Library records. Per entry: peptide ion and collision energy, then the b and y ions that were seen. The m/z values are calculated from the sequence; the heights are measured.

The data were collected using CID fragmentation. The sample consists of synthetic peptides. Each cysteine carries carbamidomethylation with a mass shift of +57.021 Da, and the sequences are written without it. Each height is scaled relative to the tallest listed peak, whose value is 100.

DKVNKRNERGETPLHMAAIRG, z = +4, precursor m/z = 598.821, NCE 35
172.102 1 b3^2+
173.116 3 y3^2+
229.124 1 b4^2+
232.140 1 y2
244.129 2 b2
244.153 2 y5^2+
247.817 1 b6^3+
252.471 1 y7^3+
285.831 1 b7^3+
290.166 1 y8^3+
293.171 1 b5^2+
309.673 2 y6^2+
322.517 1 y9^3+
343.198 1 b3
345.224 2 y3
356.199 1 y10^3+
371.222 1 b6^2+
378.203 15 y7^2+
399.213 1 y11^3+
399.886 1 b10^3+
416.262 10 y4
418.220 1 y12^3+
428.243 1 b7^2+
457.241 2 b4
470.254 6 y13^3+
476.583 2 b12^3+
483.271 4 y9^2+
487.299 42 y5
492.765 2 b8^2+
508.934 4 b13^3+
513.268 10 y14^3+
533.795 5 y10^2+
546.629 6 b14^3+
551.283 4 y15^3+
570.815 77 b9^2+
585.336 2 b5
592.315 6 b15^3+
598.316 1 y11^2+
599.326 1 b10^2+
603.316 1 y16^3+
618.339 50 y6
626.827 2 y12^2+
635.995 16 b16^3+
646.015 4 y17^3+
659.674 13 b17^3+
663.847 6 b11^2+
683.353 5 b18^3+
714.371 5 b12^2+
717.052 7 y19^3+
741.437 4 b6
755.398 9 y7
759.750 6 y20^3+
762.898 15 b13^2+
769.399 3 y14^2+
819.440 100 b14^2+
826.420 1 y15^2+
855.480 1 b7
868.482 1 y8
887.969 13 b15^2+
904.471 1 y16^2+
953.489 1 b16^2+
965.535 1 y9
968.518 1 y17^2+
984.522 1 b8
1024.526 1 b18^2+
1025.540 35 y18^2+
1066.583 1 y10
1140.623 1 b9
1195.625 1 y11
1197.645 1 b10
1252.647 1 y12

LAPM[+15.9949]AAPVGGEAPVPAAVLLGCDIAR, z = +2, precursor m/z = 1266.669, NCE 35
359.240 1 y3
429.217 1 b4
474.267 1 y4
500.254 1 b5
571.291 7 b6
634.298 1 y5
668.344 1 b7
691.319 8 y6
726.406 1 y14^2+
767.412 3 b8
804.403 5 y7
824.433 1 b9
826.445 2 y16^2+
881.455 1 b10
917.487 8 y8
981.527 4 y20^2+
1010.498 4 b11
1016.556 4 y9
1052.565 1 y22^2+
1081.535 8 b12
1087.593 4 y10
1158.630 1 y11
1174.609 100 y24^2+
1178.587 1 b13
1210.127 1 y25^2+
1255.683 21 y12
1277.656 2 b14
1354.751 1 y13
1374.709 1 b15
1445.746 2 b16
1451.804 24 y14
1516.783 1 b17
1522.841 12 y15
1615.851 4 b18
1651.884 2 y16
1708.905 3 y17
1728.935 2 b19
1765.927 11 y18
1842.019 4 b20
1864.995 1 y19
1899.041 1 b21
1962.048 23 y20

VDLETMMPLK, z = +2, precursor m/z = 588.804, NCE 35
215.103 18 b2
260.197 6 y2
310.169 2 y5^2+
328.187 18 b3
357.250 66 y3
425.214 3 y7^2+
457.229 51 b4
481.756 41 y8^2+
488.290 54 y4
539.270 3 y9^2+
558.277 14 b5
619.331 36 y5
689.317 26 b6
720.378 100 y6
820.358 36 b7
849.421 61 y7
917.411 4 b8
962.505 61 y8
1030.495 14 b9
1077.532 13 y9

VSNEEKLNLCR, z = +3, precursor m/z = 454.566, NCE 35
168.078 1 y2^2+
175.119 1 y1
187.108 12 b2
224.620 1 y3^2+
281.642 1 y4^2+
301.151 1 b3
335.150 4 y2
338.184 1 y5^2+
344.169 1 b6^2+
400.711 1 b7^2+
402.231 3 y6^2+
430.193 3 b4
448.234 7 y3
457.733 2 b8^2+
466.753 9 y7^2+
514.275 1 b9^2+
559.236 1 b5
562.277 5 y4
588.296 80 y9^2+
594.290 1 b10^2+
631.812 100 y10^2+
675.361 2 y5
687.331 1 b6
800.415 1 b7
803.456 1 y6
914.458 1 b8
932.498 1 y7
1027.542 1 b9

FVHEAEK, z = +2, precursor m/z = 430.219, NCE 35
147.113 4 y1
247.144 16 b2
257.126 1 b4^2+
276.155 4 y2
307.151 48 y5^2+
347.193 4 y3
356.685 8 y6^2+
357.166 8 b6^2+
384.203 23 b3
476.235 12 y4
513.246 10 b4
584.283 6 b5
613.294 100 y5
712.362 4 y6
713.325 13 b6

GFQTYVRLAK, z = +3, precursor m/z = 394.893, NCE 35
147.113 1 y1
166.121 1 y3^2+
205.097 14 b2
218.150 1 y2
244.171 1 y4^2+
293.705 1 y5^2+
331.234 1 y3
333.156 2 b3
375.237 2 y6^2+
425.761 23 y7^2+
434.203 1 b4
483.264 1 b8^2+
487.335 1 y4
489.790 100 y8^2+
518.782 1 b9^2+
563.324 1 y9^2+
586.404 1 y5
597.267 1 b5
696.335 1 b6
749.467 1 y6
850.515 1 y7
852.436 1 b7
965.520 1 b8

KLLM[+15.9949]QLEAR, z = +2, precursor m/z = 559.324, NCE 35
175.119 6 y1
242.186 8 b2
246.156 100 y2
308.674 1 y5^2+
355.270 9 b3
372.228 1 b6^2+
375.199 15 y3
382.192 5 y6^2+
436.749 1 b7^2+
438.734 15 y7^2+
472.268 5 b8^2+
488.283 16 y4
495.276 12 y8^2+
502.306 7 b4
616.341 28 y5
630.364 4 b5
743.448 10 b6
763.377 38 y6
872.491 96 b7
876.461 73 y7
943.528 9 b8
989.545 59 y8

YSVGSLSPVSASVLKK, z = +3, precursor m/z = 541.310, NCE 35
244.184 1 y4^2+
251.103 13 b2
275.208 1 y2
323.218 1 y6^2+
350.171 1 b3
366.734 1 y7^2+
388.292 1 y3
407.193 1 b4
416.269 1 y8^2+
464.795 2 y9^2+
487.360 1 y4
494.225 1 b5
508.311 6 y10^2+
564.853 7 y11^2+
574.392 1 y5
607.309 1 b6
608.369 13 y12^2+
636.880 77 y13^2+
645.429 1 y6
686.414 100 y14^2+
694.341 1 b7
729.930 26 y15^2+
732.461 1 y7
738.409 1 b15^2+
791.393 1 b8
831.530 1 y8
890.462 1 b9
928.583 1 y9
977.494 1 b10
1015.615 1 y10
1128.699 1 y11
1234.631 1 b13
1347.715 1 b14

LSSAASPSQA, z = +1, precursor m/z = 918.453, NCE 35
288.155 1 b3
305.146 3 y3
359.193 1 b4
402.198 100 y4
430.230 1 b5
489.230 38 y5
517.262 6 b6
560.267 10 y6
614.314 2 b7
631.305 9 y7
701.346 6 b8
718.337 18 y8
805.369 2 y9
829.405 33 b9

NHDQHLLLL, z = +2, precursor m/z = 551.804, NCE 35
245.186 10 y2
252.109 3 b2
316.630 1 b5^2+
358.270 2 y3
367.136 3 b3
373.172 14 b6^2+
426.253 1 y7^2+
429.714 63 b7^2+
471.354 9 y4
486.257 100 b8^2+
494.782 5 y8^2+
495.195 11 b4
608.413 1 y5
632.254 4 b5
736.472 1 y6
745.338 8 b6
851.499 3 y7
858.422 18 b7
971.506 1 b8
988.557 1 y8